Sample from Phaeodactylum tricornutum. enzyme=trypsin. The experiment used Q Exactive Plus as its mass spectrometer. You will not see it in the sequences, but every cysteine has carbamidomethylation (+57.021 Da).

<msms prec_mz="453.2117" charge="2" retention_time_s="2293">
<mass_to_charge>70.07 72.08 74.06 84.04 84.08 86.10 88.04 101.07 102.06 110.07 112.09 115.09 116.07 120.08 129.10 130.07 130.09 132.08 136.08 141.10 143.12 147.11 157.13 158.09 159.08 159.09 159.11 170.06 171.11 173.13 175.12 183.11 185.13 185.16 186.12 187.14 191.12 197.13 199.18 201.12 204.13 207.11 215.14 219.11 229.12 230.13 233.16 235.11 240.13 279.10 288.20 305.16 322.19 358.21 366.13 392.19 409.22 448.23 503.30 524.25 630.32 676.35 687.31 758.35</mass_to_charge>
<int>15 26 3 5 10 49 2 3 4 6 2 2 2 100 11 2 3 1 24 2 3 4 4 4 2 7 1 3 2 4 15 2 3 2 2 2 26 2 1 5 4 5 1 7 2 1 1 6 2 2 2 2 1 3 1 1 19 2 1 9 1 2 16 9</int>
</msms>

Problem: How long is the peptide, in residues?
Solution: The peptide has 7 residues.

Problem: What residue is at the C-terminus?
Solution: Arginine [R].

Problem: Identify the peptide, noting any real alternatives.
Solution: FAYDSFR
ID confidence: 99%

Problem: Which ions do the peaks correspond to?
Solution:
88.04 → Imm-D
112.09 → Imm-R-NH3
120.08 → Imm-F
136.08 → Imm-Y
158.09 → y1-NH3
175.12 → y1
191.12 → a2
207.11 → int(AY-CO)
219.11 → b2
235.11 → int(AY)
279.10 → int(YD)
305.16 → y2-NH3
322.19 → y2
366.13 → int(YDS)
392.19 → y3-NH3
409.22 → y3
524.25 → y4
687.31 → y5
758.35 → y6